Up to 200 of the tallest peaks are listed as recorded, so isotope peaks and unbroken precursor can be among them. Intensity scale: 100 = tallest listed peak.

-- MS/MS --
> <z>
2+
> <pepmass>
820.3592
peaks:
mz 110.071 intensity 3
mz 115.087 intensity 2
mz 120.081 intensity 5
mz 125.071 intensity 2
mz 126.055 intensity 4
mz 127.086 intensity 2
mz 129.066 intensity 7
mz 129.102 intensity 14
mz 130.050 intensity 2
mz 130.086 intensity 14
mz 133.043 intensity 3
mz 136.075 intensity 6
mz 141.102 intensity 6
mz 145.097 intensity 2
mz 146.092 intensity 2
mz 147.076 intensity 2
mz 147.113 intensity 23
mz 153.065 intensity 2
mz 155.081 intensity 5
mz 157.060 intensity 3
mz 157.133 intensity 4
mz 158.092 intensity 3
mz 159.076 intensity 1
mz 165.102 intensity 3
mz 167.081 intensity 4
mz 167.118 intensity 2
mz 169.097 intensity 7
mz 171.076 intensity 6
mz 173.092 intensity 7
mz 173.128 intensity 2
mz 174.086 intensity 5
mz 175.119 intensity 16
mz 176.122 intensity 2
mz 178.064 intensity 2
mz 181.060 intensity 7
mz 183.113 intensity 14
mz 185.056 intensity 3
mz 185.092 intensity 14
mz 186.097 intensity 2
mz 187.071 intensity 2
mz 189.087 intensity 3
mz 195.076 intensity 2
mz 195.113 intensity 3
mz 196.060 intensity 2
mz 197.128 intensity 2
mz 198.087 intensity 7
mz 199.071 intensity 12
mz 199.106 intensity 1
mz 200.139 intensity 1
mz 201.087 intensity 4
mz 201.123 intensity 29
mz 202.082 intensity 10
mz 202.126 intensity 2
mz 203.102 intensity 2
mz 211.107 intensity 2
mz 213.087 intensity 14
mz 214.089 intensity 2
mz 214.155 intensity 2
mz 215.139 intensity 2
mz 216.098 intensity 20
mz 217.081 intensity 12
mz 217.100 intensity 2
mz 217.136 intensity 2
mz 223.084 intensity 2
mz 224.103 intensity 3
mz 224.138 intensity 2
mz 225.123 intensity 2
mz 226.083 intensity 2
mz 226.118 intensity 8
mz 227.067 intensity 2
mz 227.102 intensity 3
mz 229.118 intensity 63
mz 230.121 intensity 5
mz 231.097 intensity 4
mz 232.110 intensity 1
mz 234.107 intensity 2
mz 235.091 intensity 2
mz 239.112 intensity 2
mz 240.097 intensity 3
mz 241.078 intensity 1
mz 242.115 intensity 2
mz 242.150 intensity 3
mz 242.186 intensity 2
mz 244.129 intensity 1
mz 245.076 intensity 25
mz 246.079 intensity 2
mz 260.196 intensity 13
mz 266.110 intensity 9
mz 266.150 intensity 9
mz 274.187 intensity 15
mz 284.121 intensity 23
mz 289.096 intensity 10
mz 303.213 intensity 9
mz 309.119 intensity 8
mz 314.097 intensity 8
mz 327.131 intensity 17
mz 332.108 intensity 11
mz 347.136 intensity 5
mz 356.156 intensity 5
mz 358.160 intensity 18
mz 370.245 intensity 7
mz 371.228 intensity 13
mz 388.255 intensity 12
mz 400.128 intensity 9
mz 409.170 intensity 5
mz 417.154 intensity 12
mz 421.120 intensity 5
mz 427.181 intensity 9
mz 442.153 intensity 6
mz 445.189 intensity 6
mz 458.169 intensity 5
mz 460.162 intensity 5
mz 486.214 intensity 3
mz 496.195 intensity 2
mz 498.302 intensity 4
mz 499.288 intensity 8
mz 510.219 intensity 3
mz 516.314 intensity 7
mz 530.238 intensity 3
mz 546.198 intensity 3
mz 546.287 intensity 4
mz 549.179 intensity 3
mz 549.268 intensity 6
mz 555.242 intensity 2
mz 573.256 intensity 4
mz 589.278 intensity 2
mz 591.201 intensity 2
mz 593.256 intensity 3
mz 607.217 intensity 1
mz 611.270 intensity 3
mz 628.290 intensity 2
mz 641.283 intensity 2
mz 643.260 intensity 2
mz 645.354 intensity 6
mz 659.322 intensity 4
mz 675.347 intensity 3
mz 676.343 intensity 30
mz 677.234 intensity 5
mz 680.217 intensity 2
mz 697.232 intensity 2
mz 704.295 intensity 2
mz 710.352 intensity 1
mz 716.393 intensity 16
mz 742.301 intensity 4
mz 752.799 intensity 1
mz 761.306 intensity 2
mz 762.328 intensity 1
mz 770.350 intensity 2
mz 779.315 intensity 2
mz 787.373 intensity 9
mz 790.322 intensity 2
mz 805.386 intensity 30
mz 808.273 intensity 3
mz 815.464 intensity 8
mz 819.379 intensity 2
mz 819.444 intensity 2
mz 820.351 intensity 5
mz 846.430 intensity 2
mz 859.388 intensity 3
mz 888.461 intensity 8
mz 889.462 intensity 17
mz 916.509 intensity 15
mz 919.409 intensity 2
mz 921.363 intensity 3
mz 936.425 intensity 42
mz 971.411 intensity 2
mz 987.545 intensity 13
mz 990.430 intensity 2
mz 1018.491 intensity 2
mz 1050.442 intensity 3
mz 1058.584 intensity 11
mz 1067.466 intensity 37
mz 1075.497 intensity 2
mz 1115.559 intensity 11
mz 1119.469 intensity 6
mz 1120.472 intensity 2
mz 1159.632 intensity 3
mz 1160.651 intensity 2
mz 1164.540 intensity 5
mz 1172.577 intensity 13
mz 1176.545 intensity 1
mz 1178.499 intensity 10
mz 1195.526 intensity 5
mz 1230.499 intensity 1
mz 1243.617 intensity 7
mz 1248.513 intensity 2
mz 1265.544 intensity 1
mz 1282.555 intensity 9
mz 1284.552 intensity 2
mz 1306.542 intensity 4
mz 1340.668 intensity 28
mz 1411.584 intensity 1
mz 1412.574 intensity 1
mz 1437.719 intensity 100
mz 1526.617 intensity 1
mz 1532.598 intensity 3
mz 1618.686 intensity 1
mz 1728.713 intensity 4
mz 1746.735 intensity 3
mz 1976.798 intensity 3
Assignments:
* 147.113 = y1
* 260.196 = y2
* 388.255 = y3
* 516.314 = y4
* 676.343 = y5
* 805.386 = y6
* 936.425 = y7
* 1067.466 = y8
* 1195.526 = y9
* 1282.555 = y10
* 1526.617 = y12
* 229.118 = b2
* 358.160 = b3
* 445.189 = b4
* 573.256 = b5
* 704.295 = b6
* 129.102 = y1-H2O
* 130.086 = y1-NH3
* 242.186 = y2-H2O
* 370.245 = y3-H2O
* 371.228 = y3-NH3
* 498.302 = y4-H2O
* 499.288 = y4-NH3
* 659.322 = y5-NH3
* 787.373 = y6-H2O
* 1050.442 = y8-NH3
* 1178.499 = y9-NH3
* 211.107 = b2-H2O
* 427.181 = b4-H2O
* 555.242 = b5-H2O
* 201.123 = a2
* 314.097 = int DES-H2O
* 332.108 = int DES
* 347.136 = int SQM
* 417.154 = int C[+57.0215]QQ
* 421.120 = int MEC[+57.0215]
* 530.238 = int C[+57.0215]QQL
* 546.198 = int EC[+57.0215]QQ
* 549.179 = int MEC[+57.0215]Q
* 133.043 = Imm-C(cam)
* 202.126 = a2 iso1
* 230.121 = b2 iso1
Leading candidate: LDESQMMEC[+57.0215]QQLK
Est. probability: 0.99
Mods: carbamidomethylation on C9; Molecular formula: C65H110N18O25S3; Theoretical neutral mass: 1638.7052 Da; Mass error: -0.8 ppm; Share of listed intensity explained: 36%; Cleavages seen: 12 of 12; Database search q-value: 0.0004; Measured neutral mass: 1638.704 Da

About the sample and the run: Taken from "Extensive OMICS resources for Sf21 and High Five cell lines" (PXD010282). The study covers Spodoptera frugiperda and Trichoplusia ni. Sample conditions: strain: Sf21; material: cells; extract: tryptic peptides, high pH reversed-phase prefractionated; method: MaxQuant Andromeda peak list, HCD FTMS. Proteolytic enzyme: trypsin. The peak lists were processed by MaxQuant, which moves fragments of known charge to their 1+ m/z.